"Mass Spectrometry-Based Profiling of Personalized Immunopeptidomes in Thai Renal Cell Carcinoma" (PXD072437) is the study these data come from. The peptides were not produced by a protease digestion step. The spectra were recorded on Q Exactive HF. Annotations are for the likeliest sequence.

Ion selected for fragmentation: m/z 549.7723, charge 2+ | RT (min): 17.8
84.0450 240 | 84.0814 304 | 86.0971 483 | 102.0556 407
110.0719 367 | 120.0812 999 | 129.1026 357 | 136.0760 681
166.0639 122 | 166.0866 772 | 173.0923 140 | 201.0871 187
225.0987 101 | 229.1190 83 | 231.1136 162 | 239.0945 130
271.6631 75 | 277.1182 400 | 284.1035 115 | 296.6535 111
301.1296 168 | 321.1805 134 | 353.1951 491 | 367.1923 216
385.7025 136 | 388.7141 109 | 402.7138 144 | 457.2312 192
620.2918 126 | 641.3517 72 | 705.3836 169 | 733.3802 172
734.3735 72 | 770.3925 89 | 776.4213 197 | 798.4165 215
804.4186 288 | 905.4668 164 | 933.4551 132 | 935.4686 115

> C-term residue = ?
Phenylalanine, F.

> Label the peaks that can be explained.
120.0812 (immonium F), 166.0866 (y1), 136.0760 (immonium Y), 86.0971 (immonium L/I), 102.0556 (immonium E), 277.1182 (y2-H2O), 110.0719 (immonium H), 804.4186 (b6), 84.0450 (immonium E-H2O), 367.1923 (b5++), 798.4165 (y6), 776.4213 (a6), 457.2312 (b3), 201.0871 (int(AE)), 733.3802 (b5), 705.3836 (a5), 301.1296 (b2), 905.4668 (a7), 402.7138 (b6++), 173.0923 (int(AE-CO)), 933.4551 (b7), 620.2918 (b4), 935.4686 (y7)

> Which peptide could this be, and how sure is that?
YHRYLAEF - high

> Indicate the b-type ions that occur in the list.
b2, b3, b4, b5, b6 and b7.

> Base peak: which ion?
The peak at m/z 120.0812 belongs to immonium F, i.e. the immonium ion of phenylalanine.

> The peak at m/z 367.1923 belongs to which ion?
m/z 367.1923 corresponds to b5++, i.e. the first 5 residues (YHRYL), charge 2+.

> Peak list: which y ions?
y1, y6 and y7.